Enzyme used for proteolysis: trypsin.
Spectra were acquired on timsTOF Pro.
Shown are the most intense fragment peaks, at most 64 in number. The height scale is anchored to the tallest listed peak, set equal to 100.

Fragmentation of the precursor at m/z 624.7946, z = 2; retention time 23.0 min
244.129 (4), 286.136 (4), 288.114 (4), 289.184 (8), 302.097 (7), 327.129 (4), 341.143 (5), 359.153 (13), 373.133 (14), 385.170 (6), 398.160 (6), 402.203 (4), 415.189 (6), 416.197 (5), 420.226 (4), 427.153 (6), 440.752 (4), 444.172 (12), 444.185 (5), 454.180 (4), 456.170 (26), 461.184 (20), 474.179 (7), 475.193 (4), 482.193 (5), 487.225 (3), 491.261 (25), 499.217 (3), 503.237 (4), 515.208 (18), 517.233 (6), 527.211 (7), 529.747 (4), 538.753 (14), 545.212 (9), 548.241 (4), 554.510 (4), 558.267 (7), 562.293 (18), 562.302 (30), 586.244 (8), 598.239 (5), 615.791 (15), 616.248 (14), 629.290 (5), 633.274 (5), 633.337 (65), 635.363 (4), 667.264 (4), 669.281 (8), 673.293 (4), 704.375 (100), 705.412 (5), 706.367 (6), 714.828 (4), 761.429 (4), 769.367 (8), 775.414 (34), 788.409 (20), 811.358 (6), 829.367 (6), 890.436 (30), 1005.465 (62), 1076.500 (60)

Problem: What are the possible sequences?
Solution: TAADDAAAAAMAAK
Probability: 0.99
Close rivals: none in contention

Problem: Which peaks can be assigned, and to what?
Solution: 704.375 [y8], 633.337 [y7], 1005.465 [y11], 1076.500 [y12], 775.414 [y9], 562.302 [y6], 890.436 [y10], 456.170 [b5-18], 491.261 [y5], 615.791 [parent-18^2+], 373.133 [internal AADD], 538.753 [y12^2+], 616.248 [b7], 359.153 [b4], 545.212 [b6], 669.281 [b8-18], 289.184 [y3], 474.179 [b5], 302.097 [internal ADD], 527.211 [b6-18], 811.358 [b10-18], 829.367 [b10], 598.239 [b7-18], 341.143 [b4-18], 503.237 [y11^2+], 244.129 [b3], 529.747 [y12-18^2+], 420.226 [y4]